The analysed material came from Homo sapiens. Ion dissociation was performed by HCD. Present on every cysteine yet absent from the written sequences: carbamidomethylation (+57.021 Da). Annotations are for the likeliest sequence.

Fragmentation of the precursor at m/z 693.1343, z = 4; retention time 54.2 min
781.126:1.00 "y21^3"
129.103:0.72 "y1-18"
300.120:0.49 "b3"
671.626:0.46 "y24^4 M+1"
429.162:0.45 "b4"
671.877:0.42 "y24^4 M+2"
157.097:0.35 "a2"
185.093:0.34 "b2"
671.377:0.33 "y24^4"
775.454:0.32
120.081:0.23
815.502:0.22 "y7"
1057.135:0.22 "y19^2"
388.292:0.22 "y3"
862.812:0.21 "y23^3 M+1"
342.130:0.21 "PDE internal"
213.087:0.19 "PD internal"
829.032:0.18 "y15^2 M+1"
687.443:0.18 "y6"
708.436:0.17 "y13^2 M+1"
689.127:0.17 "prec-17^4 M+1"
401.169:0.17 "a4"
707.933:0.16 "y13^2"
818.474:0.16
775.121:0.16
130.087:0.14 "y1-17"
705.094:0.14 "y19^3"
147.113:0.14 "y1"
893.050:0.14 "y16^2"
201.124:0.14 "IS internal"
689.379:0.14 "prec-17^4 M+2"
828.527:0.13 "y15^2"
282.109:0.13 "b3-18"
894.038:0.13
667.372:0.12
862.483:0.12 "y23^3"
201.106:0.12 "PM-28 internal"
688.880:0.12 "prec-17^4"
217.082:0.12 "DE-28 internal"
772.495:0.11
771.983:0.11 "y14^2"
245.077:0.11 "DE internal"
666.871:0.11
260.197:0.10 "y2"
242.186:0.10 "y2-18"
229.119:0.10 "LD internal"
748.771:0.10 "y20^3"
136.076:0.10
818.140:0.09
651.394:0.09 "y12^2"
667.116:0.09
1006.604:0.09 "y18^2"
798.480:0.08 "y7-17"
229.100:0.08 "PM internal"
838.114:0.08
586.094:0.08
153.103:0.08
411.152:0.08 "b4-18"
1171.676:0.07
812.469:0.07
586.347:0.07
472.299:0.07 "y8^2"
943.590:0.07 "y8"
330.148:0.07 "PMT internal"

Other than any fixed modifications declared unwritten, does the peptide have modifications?
No.

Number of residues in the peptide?
25 residues.

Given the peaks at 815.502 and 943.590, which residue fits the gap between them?
The step is 128.088; lysine (K) has residue mass 128.095 and matches it.

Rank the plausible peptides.
SPDEPMTNLELKISASLKQALDKLK
Reliability: 0.99
Other candidates: none in contention